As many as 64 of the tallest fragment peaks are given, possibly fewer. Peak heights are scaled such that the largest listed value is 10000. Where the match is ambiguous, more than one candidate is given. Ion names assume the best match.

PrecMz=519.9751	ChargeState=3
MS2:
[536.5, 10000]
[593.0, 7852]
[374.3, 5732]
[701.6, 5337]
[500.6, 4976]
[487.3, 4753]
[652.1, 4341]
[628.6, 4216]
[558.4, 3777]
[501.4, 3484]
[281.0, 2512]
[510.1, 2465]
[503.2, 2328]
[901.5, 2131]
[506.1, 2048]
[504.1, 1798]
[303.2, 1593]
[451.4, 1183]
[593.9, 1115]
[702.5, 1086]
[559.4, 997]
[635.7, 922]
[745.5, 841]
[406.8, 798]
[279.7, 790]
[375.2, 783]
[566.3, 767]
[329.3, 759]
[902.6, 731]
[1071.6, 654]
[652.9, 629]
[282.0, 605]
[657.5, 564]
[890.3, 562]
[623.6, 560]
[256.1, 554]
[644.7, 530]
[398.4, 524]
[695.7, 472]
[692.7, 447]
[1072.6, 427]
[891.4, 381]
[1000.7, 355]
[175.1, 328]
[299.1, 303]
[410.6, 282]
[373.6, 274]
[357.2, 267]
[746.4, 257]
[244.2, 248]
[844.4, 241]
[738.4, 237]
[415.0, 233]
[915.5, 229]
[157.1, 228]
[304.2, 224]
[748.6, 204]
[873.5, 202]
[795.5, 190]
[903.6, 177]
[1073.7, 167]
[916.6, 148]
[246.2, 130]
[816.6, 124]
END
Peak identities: 175.1 y(1) | 303.2 y(2) | 374.3 y(3) | 487.3 y(4) | 244.2 y(4)++ | 558.4 y(5) | 279.7 y(5)++ | 657.5 y(6) | 329.3 y(6)++ | 623.6 y(11)++ | 652.1 y(12)++ | 701.6 y(13)++ | 256.1 b(2) | 738.4 b(7) | 901.5 b(8) | 451.4 b(8)++ | 1000.7 b(9) | 500.6 b(9)++ | 1071.6 b(10) | 536.5 b(10)++ | 593.0 b(11)++ | 628.6 b(12)++ | 357.2 y(3)-NH3 | 375.2 y(3) isotope | 559.4 y(5) isotope | 902.6 b(8) isotope | 1072.6 b(10) isotope
Peptide candidates:
1. (carb)-IVGSKPLYVALAQR [highly likely, 85%]
Calculated mass: 1556.9039 Da; Share of listed intensity explained: 70%; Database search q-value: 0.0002; Neutral mass: 1556.903 Da

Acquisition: Species in the dataset: Homo sapiens and Mus musculus. The sample: method: CID, ion trap MS/MS peak list (MaxQuant). Peptides were generated by digestion with trypsin. Fragment tolerance: 0.5 m/z.